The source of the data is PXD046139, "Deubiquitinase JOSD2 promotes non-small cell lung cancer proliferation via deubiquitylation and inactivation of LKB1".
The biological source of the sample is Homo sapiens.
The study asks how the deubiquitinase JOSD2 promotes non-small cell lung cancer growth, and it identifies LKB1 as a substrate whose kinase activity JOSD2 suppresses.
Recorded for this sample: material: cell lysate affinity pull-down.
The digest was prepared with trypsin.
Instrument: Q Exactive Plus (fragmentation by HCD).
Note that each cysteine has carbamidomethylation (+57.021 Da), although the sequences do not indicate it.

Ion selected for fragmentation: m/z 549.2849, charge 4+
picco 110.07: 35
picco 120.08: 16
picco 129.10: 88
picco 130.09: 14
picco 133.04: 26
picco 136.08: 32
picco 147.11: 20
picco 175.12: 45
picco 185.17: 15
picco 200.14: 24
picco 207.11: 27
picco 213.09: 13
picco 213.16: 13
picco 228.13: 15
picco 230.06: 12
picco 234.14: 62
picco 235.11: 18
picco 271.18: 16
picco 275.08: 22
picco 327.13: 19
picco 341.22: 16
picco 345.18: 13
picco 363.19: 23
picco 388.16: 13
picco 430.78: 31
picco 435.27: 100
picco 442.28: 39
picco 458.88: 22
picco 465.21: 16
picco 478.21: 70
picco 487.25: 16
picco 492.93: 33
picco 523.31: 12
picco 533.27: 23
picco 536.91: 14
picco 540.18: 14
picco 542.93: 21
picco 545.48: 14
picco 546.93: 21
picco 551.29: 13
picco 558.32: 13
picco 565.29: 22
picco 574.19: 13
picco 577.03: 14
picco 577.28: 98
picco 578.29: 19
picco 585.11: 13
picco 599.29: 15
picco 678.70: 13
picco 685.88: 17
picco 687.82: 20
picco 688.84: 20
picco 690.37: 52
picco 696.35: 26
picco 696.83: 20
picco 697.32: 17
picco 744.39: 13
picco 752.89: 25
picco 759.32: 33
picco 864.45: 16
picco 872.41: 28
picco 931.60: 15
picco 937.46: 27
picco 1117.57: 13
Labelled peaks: 110.07: immonium H, 129.10: y1-18, 130.09: y1-17, 133.04: a1, 147.11: y1, 234.14: y2, 275.08: b2, 327.13: internal PDN, 341.22: internal NIL, 345.18: y3-18, 363.19: y3, 388.16: b3, 435.27: internal ILHA, 478.21: y4, 533.27: b9(2+), 565.29: y10(2+), 577.28: y5, 678.70: y18(3+), 685.88: y12(2+), 687.82: b12-17(2+), 690.37: y6, 696.35: b12(2+), 752.89: b13(2+), 937.46: b8
Candidate sequences:
1. CNILHADIKPDNILVN(deam)ESK [99%]
Mods: deamidation on N16
Theoretical neutral mass: 2193.1100 Da
Intensity explained: 52%
Cleavages seen: 13 of 18
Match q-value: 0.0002
Source protein: Serine/threonine-protein kinase PRP4 homolog (PRP4K, Q13523)
Residues: 809-827
Organism: Homo sapiens